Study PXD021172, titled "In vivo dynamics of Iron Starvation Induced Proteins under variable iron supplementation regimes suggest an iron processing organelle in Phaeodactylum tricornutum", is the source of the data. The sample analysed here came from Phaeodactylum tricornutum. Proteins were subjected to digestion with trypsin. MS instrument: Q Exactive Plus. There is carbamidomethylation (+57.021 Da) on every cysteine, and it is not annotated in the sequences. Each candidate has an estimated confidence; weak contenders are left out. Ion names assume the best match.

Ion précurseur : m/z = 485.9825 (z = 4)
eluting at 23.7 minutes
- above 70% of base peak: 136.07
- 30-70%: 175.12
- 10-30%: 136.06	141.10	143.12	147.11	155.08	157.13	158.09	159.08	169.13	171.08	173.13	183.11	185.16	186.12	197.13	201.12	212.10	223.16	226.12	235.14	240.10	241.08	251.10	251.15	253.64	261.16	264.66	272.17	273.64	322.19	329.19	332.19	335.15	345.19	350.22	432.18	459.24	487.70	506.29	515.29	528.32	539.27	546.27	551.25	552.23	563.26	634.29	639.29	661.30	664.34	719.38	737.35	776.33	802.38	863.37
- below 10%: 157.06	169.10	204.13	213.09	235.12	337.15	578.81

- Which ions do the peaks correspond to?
  158.09 [y1-NH3]; 175.12 [y1]; 185.16 [a2]; 273.64 [y4++]; 322.19 [y2]; 350.22 [b3]; 432.18 [y7++]; 459.24 [y3]; 487.70 [y8-H2O++]; 546.27 [y4]; 661.30 [y5]; 776.33 [y6]; 863.37 [y7]

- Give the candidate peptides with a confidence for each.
  VIHLTQEQESDDSHFR
Confidence: 0.99
Other contenders: none